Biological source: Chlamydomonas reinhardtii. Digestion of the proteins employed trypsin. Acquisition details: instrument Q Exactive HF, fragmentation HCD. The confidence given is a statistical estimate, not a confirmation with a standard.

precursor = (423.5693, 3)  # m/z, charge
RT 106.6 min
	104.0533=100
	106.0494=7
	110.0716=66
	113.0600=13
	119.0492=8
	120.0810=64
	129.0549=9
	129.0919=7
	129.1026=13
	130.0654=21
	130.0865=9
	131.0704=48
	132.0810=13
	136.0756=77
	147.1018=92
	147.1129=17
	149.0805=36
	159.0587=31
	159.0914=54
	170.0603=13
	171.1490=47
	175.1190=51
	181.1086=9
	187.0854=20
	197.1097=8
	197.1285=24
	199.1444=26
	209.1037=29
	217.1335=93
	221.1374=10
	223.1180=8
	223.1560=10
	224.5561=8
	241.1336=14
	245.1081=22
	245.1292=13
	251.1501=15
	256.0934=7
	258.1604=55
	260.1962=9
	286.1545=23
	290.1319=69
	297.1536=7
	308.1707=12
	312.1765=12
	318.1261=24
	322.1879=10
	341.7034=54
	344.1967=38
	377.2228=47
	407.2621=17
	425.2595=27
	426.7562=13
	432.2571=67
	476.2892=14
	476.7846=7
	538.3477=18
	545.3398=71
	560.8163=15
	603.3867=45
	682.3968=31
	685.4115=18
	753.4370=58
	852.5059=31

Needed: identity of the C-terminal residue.
R, arginine.

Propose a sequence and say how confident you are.
MWVVAHLSGLR, very strong, 99%

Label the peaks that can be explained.
175.1190 [y1 +R] | 432.2571 [y4 +SGL] | 545.3398 [y5 +L] | 682.3968 [y6 +H] | 341.7034 [y6^2] | 753.4370 [y7 +A] | 377.2228 [y7^2] | 852.5059 [y8 +V] | 426.7562 [y8^2] | 476.2892 [y9^2 +V] | 318.1261 [b2 +MW] | 560.8163 [y10-NH3^2] | 290.1319 [a2] | 171.1490 [int. VV-CO] | 181.1086 [int. AH-CO] | 199.1444 [int. VV] | 209.1037 [int. AH] | 223.1560 [int. HL-CO] | 251.1501 [int. HL] | 258.1604 [int. WV-CO] | 286.1545 [int. WV] | 308.1707 [int. VAH] | 322.1879 [int. AHL] | 104.0533 [imm. M] | 110.0716 [imm. H] | 159.0914 [imm. W]

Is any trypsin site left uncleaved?
No site was missed.